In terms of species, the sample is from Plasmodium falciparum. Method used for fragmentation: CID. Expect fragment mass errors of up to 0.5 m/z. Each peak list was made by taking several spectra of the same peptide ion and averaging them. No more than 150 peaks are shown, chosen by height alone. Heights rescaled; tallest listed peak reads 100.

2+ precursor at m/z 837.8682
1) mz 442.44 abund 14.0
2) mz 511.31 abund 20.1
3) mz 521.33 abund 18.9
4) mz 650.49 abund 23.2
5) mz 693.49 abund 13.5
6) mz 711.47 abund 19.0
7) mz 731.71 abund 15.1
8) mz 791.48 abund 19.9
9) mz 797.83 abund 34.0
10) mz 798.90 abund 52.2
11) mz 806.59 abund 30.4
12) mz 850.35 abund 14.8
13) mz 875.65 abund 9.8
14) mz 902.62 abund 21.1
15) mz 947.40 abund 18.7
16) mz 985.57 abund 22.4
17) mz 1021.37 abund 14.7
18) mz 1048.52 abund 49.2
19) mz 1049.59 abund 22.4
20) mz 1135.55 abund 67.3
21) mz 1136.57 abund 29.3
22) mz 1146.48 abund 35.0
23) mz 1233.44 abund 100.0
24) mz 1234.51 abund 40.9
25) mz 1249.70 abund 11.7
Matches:
1. LGGTISS(+79.97)ISEEEMNK, 45%
2. LGGTISSIS(+79.97)EEEMNK, 40%
The fragments leave the site open.
Ion assignments (best match):
442.44 b5+
511.31 b6-H2O+
521.33 y4+
650.49 y5+
711.47 b8-H3PO4+
791.48 b8-H2O+
1048.52 y9-H3PO4+
1049.59 y9-H3PO4+ iso1
1135.55 y10-H3PO4+
1146.48 y9+
1233.44 y10+
1234.51 y10+ iso1